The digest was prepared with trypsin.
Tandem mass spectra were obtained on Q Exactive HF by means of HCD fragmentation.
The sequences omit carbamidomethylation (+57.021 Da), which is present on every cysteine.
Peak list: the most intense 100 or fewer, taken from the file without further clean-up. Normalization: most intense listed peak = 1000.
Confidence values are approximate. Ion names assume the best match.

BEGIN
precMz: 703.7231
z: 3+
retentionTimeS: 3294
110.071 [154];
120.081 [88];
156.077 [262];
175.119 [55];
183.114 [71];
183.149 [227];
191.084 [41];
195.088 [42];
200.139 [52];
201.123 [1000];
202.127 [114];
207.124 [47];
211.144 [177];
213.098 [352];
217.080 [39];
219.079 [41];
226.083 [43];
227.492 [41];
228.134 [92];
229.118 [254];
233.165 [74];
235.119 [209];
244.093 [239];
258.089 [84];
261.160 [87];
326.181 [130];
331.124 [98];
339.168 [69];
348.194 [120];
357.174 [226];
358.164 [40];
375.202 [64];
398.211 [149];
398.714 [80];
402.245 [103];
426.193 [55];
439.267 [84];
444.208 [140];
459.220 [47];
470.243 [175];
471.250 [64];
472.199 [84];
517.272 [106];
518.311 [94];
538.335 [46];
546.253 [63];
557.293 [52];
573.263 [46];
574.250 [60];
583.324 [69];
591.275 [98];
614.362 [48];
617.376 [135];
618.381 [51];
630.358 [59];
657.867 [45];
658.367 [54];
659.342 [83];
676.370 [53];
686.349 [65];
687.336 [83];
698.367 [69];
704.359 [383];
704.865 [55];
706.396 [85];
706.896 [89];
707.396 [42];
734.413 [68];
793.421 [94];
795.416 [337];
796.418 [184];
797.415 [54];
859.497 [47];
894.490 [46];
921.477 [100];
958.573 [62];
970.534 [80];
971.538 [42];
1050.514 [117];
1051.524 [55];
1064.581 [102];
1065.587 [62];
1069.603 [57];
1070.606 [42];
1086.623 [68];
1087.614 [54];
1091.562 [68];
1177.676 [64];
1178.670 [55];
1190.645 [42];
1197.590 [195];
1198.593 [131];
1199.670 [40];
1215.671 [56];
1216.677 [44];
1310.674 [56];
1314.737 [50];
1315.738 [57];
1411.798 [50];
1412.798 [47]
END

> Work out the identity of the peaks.
156.077 (y1 +H); 213.098 (y2 +G); 326.181 (y3 +I); 439.267 (y4 +L); 538.335 (y5 +V); 398.211 (y7(2+) +PC); 894.490 (y8 +V); 1064.581 (y10 +GL); 1177.676 (y11 +L); 229.118 (b2 +DL); 357.174 (b3 +Q); 472.199 (b4 +D); 698.367 (b6 +LL); 795.416 (b7 +P); 1215.671 (b11); 1314.737 (b12 +V); 657.867 (b12(2+)); 1411.798 (b13 +P); 706.396 (b13(2+)); 195.088 (y2-18); 339.168 (b3-18); 201.123 (a2); 444.208 (a4); 183.149 (int(LP-28)); 207.124 (int(PH-28)); 211.144 (int(LP)); 235.119 (int(PH)); 244.093 (int(QD)); 258.089 (int(PC)); 470.243 (int(LVPC)); 583.324 (int(PCVLI)); 617.376 (int(PHLGLV)); 110.071 (immonium H); 202.127 (a2 M+1); 398.714 (y7(2+) M+1); 471.250 (int(LVPC) M+1); 618.381 (int(PHLGLV) M+1); 658.367 (b12(2+) M+1); 706.896 (b13(2+) M+1); 707.396 (b13(2+) M+2); 796.418 (b7 M+1); 797.415 (b7 M+2); 1065.587 (y10 M+1); 1178.670 (y11 M+1); 1216.677 (b11 M+1); 1315.738 (b12 M+1); 1412.798 (b13 M+1)

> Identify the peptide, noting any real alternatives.
DLQDLLPHLGLVPCVLIGH
Certainty: 0.99